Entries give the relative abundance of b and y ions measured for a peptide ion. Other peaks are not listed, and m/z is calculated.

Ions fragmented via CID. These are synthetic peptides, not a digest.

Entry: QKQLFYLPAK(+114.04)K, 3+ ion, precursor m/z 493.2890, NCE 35
279.1739 / 410 y4(2+)
323.1896 / 20 b5(2+)
335.7159 / 90 y5(2+)
389.2507 / 20 y2
404.7213 / 70 b6(2+)
417.2476 / 40 y6(2+)
460.2878 / 40 y3
461.2633 / 410 b7(2+)
557.3406 / 999 y4
645.3719 / 20 b5
666.3771 / 20 b10(2+)
670.4246 / 70 y5
808.4352 / 40 b6
833.4880 / 20 y6
921.5193 / 50 b7

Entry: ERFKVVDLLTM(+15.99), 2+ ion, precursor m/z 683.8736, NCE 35
267.1009 / 693 y2
286.1510 / 48 b2
380.1850 / 193 y3
433.2194 / 32 b3
437.7427 / 32 b7(2+)
493.2690 / 306 y4
494.2847 / 129 b8(2+)
550.8268 / 274 b9(2+)
561.3143 / 193 b4
601.3506 / 500 b10(2+)
608.2960 / 145 y5
619.3523 / 322 y10(2+)
660.3828 / 290 b5
707.3644 / 97 y6
759.4512 / 548 b6
806.4328 / 48 y7
874.4781 / 806 b7
987.5622 / 548 b8
1081.5962 / 48 y9
1100.6462 / 999 b9
1201.6940 / 129 b10

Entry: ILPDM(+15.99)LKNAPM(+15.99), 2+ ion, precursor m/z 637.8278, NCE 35
263.1060 / 80 y2
524.7437 / 999 y9(2+)
555.3048 / 10 b10(2+)
576.2810 / 20 y5
581.2858 / 30 y10(2+)
699.3746 / 10 b6
1012.5496 / 100 b9
1048.4802 / 50 y9

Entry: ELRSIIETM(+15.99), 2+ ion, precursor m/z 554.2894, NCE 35
166.0532 / 303 y1
243.1339 / 18 b2
267.1009 / 785 y2
396.1435 / 410 y3
399.2350 / 125 b3
421.2425 / 36 b7(2+)
433.2260 / 54 y7(2+)
471.7664 / 125 b8(2+)
486.2671 / 36 b4
489.7681 / 54 y8(2+)
509.2276 / 303 y4
599.3511 / 339 b5
709.3437 / 89 y6
712.4352 / 999 b6
841.4778 / 928 b7
865.4448 / 71 y7
942.5255 / 624 b8

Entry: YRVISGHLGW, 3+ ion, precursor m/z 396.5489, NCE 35
205.0972 / 92 y1
262.1186 / 46 y2
266.6657 / 200 b4(2+)
310.1818 / 154 b5(2+)
320.1717 / 154 b2
328.6612 / 446 y6(2+)
375.2027 / 169 y3
385.2032 / 169 y7(2+)
407.2219 / 108 b7(2+)
419.2401 / 707 b3
463.7640 / 77 b8(2+)
492.2747 / 768 b9(2+)
512.7880 / 61 y9(2+)
532.3242 / 230 b4
569.2831 / 169 y5
656.3151 / 999 y6

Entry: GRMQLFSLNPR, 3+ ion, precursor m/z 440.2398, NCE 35
173.0888 / 10 b3(2+)
250.1530 / 40 y4(2+)
272.1717 / 170 y2
293.6690 / 270 y5(2+)
345.1703 / 20 b3
367.2032 / 999 y6(2+)
386.2146 / 400 y3
410.7104 / 240 b7(2+)
423.7452 / 50 y7(2+)
467.2524 / 280 b8(2+)
473.2289 / 50 b4
499.2987 / 200 y4
524.2739 / 170 b9(2+)
553.2948 / 20 y9(2+)
586.3307 / 819 y5
733.3992 / 200 y6
820.4134 / 30 b7